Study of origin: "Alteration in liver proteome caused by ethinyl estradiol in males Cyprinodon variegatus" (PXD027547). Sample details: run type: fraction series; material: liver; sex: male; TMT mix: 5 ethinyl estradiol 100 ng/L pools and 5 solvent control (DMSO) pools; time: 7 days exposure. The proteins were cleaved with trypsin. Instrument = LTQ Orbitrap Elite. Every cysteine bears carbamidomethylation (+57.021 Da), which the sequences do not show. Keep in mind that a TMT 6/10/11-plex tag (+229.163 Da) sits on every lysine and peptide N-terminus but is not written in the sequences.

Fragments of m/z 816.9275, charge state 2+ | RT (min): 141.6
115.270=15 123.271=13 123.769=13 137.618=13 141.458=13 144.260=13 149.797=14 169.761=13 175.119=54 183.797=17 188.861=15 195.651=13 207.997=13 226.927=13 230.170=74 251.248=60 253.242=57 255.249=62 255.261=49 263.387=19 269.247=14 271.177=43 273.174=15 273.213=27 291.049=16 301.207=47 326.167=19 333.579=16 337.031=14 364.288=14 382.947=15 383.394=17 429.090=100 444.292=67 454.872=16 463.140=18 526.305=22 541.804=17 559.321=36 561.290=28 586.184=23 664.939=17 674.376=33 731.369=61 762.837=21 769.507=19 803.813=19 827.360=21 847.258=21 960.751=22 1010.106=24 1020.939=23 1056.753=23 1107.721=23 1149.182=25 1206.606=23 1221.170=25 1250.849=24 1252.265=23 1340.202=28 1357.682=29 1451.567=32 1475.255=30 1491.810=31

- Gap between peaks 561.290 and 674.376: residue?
  It works out to 113.086, which fits leucine or isoleucine (L/I) (residue mass 113.084).

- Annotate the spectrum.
  175.119 y1, 444.292 y4, 559.321 y5, 731.369 y7, 301.207 b1, 561.290 b3, 674.376 b4, 271.177 y2-NH3, 273.213 a1, 230.170 whole tag

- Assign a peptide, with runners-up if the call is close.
  AMELLDGDDGVLR [0.99]

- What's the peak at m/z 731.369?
  m/z 731.369 represents y7, namely the last 7 residues (GDDGVLR), charge 1+.

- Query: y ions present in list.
  y1, y4, y5 and y7.

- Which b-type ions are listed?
  b1, b3 and b4.

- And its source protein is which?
  Copine-3 (A0A3Q2CA92), residues 491 to 503 (other genes whose proteins hold it: 2).